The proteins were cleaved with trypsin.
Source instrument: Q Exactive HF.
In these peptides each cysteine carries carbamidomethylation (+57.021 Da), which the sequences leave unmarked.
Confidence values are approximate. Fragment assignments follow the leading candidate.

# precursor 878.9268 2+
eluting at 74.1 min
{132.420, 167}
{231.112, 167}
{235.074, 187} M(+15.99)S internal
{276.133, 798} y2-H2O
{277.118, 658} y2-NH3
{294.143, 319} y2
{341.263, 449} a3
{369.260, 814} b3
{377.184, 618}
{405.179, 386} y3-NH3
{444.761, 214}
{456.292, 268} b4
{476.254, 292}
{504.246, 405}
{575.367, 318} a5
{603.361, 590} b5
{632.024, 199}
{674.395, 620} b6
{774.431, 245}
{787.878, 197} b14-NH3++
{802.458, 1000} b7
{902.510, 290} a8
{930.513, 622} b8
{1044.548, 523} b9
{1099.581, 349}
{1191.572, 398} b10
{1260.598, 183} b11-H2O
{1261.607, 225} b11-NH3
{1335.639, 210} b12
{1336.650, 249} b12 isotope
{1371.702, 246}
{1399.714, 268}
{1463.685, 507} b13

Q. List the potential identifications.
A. RLVSFAQQNM(+15.99)SGQQF, probability 99%

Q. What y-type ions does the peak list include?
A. y2.

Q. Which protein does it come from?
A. Small acid-soluble spore protein (Alpha-type SASP) (BATR1942_12520, A0ABM5M0D1), residues 57 to 71.

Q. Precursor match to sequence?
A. Theoretical m/z 878.9254; mass error +1.6 ppm.